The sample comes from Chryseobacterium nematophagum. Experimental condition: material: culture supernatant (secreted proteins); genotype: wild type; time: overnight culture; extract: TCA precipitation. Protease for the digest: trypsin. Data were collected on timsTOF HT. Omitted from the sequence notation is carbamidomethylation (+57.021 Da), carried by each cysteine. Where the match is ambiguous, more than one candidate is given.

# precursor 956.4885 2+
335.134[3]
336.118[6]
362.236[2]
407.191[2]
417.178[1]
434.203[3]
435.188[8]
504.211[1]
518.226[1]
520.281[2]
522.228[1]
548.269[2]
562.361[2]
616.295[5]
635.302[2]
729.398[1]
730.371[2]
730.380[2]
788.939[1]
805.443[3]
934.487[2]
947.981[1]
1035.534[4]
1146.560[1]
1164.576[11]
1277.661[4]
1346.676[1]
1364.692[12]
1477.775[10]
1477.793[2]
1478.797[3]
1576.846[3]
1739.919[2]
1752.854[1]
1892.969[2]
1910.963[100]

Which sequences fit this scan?
GN(deam)YVISIETENETVSKK (prob. 0.95)

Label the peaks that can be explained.
336.12 (b3), 362.24 (y3), 407.19 (a4), 417.18 (b4-H2O), 435.19 (b4), 520.28 (a5), 548.27 (b5), 562.36 (y5), 635.30 (b6), 730.38 (b7-H2O), 805.44 (y7), 934.49 (y8), 1035.53 (y9), 1146.56 (y10-H2O), 1164.58 (y10), 1277.66 (y11), 1346.68 (y12-H2O), 1364.69 (y12), 1477.78 (y13), 1576.85 (y14), 1739.92 (y15)

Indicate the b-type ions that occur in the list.
b3, b4, b5 and b6.

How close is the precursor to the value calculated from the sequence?
The m/z calculates to 956.4809, so the error is +7.9 ppm.

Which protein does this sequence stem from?
T9SS C-terminal target domain-containing protein (D1632_13610, A0A3M7L9H3), residues 259 to 275.